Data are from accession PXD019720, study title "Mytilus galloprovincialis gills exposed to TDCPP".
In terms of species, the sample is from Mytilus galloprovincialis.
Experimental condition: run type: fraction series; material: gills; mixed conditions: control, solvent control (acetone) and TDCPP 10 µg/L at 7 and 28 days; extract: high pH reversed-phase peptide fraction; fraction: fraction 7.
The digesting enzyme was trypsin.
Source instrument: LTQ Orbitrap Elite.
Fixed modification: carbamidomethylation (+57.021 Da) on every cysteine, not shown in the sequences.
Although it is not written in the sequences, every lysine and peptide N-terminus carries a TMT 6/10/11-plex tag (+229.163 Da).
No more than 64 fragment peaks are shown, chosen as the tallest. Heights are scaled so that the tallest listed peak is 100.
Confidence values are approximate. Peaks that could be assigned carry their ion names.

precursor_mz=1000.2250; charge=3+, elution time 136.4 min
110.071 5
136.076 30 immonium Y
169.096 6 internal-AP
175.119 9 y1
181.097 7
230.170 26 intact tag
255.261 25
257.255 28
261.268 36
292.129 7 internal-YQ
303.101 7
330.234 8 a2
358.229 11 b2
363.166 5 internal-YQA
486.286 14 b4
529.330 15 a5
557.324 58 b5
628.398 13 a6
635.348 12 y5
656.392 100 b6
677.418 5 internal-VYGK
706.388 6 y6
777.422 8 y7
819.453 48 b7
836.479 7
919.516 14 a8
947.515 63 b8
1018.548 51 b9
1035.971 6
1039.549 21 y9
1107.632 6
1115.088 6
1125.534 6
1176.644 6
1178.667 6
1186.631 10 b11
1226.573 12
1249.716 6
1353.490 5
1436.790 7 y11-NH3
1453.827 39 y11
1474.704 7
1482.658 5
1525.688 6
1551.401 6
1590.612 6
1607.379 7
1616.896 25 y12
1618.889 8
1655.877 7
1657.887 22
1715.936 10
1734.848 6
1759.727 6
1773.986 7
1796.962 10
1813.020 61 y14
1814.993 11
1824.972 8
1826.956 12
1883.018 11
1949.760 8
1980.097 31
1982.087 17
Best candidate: GAAGAVYQAPAPVYGKYVAAPVYTR
Confidence: confident, 99%
PTMs: only the fixed ones; Explained intensity: 63%; Bond coverage: 15 of 24; Taxon: Mytilus galloprovincialis; Order not fixed by the main ion series: G1-A2, A3-G4, P10-A11, P12-V13, G15-K16, Y17-V18, P21-T24